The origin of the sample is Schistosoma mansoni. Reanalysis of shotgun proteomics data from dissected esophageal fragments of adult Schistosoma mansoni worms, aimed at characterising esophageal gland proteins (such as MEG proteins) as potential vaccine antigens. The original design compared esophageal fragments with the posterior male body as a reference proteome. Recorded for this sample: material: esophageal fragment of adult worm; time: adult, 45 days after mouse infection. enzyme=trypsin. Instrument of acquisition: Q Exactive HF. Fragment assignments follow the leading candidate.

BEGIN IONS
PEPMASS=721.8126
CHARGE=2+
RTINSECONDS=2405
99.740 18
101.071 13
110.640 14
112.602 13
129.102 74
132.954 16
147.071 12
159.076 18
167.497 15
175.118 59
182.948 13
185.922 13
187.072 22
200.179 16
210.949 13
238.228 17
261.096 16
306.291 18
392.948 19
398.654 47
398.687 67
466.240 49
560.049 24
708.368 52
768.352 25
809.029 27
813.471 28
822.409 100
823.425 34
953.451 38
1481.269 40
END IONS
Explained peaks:
mz,ion
175.118,y1 +R
466.240,y3 +YQ
708.368,y5 +EI
822.409,y6 +N
953.451,y7 +M
187.072,b2 +AD
159.076,a2
101.071,Q immonium
Candidate: ADSDTMNEIYQR 99%
PTMs: none
Theoretical neutral mass: 1441.6144 Da
Mass error: -2.6 ppm
Bond coverage: 6 of 11
Species: Schistosoma mansoni
Order not fixed by the main ion series: A1-D2, S3-T5, E8-I9, Y10-Q11